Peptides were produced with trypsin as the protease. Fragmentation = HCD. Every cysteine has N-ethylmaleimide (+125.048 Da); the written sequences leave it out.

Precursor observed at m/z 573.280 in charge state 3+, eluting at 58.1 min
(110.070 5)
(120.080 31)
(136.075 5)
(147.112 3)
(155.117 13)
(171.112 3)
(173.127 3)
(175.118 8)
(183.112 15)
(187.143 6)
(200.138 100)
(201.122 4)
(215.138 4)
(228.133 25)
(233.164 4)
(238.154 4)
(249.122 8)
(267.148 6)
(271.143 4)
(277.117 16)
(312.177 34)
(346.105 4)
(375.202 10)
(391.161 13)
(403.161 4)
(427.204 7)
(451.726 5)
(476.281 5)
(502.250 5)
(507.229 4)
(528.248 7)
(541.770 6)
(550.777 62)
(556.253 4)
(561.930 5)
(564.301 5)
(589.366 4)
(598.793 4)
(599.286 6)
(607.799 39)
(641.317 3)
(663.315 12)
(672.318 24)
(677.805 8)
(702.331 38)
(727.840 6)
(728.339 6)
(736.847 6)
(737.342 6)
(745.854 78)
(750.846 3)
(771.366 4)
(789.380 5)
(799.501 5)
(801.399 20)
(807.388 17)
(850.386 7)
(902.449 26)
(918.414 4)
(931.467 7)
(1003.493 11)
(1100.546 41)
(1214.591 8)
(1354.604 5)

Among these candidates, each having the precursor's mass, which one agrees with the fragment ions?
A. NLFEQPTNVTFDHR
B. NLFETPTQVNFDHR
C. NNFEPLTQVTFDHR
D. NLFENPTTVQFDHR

D
Looking at matched b and y ions, we get 9 for A, 10 for B, 7 for C and 17 for D.

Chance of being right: 99%
Fragment ions:
200.138,a(2)
745.854,y(12)++
550.777,y(9)++
1100.546,y(9)
607.799,y(10)++
702.331,y(5)
312.177,y(2)
120.080,imm. F
902.449,y(7)
228.133,b(2)
672.318,y(11)++
801.399,y(6)
277.117,internal FE
183.112,internal TV-H2O
391.161,internal FEN
663.315,y(11)-H2O++
1003.493,y(8)
375.202,b(3)
1214.591,y(10)
175.118,y(1)
249.122,internal FE-CO
427.204,y(3)
737.342,y(12)-NH3++
599.286,y(10)-NH3++
541.770,y(9)-H2O++
736.847,y(12)-H2O++
110.070,imm. H
502.250,y(8)++
451.726,y(7)++
598.793,y(10)-H2O++
201.122,internal TV
173.127,internal TV-CO